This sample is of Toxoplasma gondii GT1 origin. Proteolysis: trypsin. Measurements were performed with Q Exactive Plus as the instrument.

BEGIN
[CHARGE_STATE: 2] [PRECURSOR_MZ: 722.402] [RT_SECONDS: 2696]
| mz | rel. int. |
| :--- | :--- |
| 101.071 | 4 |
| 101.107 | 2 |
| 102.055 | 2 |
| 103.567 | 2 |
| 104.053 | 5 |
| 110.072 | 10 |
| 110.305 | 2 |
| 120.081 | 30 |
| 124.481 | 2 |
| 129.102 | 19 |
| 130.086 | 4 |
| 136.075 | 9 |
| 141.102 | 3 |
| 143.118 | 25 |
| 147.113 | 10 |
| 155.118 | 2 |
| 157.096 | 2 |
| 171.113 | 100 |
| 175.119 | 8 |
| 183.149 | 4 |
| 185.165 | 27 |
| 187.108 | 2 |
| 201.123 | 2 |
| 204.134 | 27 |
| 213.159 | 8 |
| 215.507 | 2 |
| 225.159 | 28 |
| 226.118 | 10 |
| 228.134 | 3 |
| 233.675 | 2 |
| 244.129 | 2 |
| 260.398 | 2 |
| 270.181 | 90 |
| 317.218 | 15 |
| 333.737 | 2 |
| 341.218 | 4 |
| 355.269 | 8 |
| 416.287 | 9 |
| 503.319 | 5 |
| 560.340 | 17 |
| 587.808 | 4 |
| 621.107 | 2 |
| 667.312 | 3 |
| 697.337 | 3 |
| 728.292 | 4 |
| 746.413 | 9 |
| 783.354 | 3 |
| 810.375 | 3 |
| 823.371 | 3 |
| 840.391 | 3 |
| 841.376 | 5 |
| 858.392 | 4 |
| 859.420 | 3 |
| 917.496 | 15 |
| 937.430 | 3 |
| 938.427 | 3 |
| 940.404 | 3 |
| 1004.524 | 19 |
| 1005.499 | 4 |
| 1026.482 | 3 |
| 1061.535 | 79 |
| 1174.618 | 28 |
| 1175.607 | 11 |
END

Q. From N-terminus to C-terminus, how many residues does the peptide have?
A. Residues: 15.

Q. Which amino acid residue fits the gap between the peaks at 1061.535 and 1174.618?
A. With a residue mass of 113.084, leucine or isoleucine (L/I) matches the gap of 113.083.

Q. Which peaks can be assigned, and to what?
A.
171.113 b2
270.181 b3
1061.535 y11
1174.618 y12
185.165 internal VI-CO
204.134 y2
143.118 a2
1004.524 y10
129.102 y1-H2O
560.340 y6
317.218 y3
226.118 internal GSV-H2O
147.113 y1
746.413 y7
416.287 y4
213.159 internal VI
503.319 y5
587.808 y12++
341.218 internal AVIG
130.086 y1-NH3
187.108 y2-NH3
244.129 internal GSV
101.107 immonium K

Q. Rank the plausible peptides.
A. VAVIGSGNWGSVIGK (prob. 99%)

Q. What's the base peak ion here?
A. The annotation at m/z 171.113 is b2, which stands for the first 2 residues (VA), charge 1+.

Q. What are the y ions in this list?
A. y1, y2, y3, y4, y5, y6, y7, y10, y11 and y12.

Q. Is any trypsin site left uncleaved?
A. No site was missed.

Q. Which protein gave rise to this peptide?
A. Glycerol-3-phosphate dehydrogenase [NAD(+)] (TGGT1_307570, S7UGS8), residues 473 to 487.